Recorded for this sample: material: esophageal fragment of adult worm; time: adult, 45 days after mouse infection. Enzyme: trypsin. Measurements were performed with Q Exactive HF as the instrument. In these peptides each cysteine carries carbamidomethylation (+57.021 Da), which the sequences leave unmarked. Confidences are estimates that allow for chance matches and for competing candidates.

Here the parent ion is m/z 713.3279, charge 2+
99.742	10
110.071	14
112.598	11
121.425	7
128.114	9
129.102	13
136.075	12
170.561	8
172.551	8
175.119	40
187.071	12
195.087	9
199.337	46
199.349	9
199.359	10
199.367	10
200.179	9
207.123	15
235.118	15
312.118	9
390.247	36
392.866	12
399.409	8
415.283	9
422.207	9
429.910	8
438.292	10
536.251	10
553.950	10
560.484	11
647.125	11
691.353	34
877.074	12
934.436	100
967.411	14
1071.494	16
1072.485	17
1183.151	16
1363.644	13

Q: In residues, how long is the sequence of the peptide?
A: 13 residues.

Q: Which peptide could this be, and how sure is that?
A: {"ADAPHGADWDSKR": "very strong, 99%"}

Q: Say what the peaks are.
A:
y1: 175.119
y3: 390.247
y5: 691.353
y8: 934.436
y9: 1071.494
y9 2+: 536.251
b2: 187.071
HG internal: 195.087
PH-CO internal: 207.123
PH internal: 235.118
H immonium: 110.071

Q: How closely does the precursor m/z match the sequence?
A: The theoretical m/z is 713.3289, which gives an error of -1.4 ppm.

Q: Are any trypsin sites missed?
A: The count is 1, after K12.

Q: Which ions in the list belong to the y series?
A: y1, y3, y5, y8 and y9.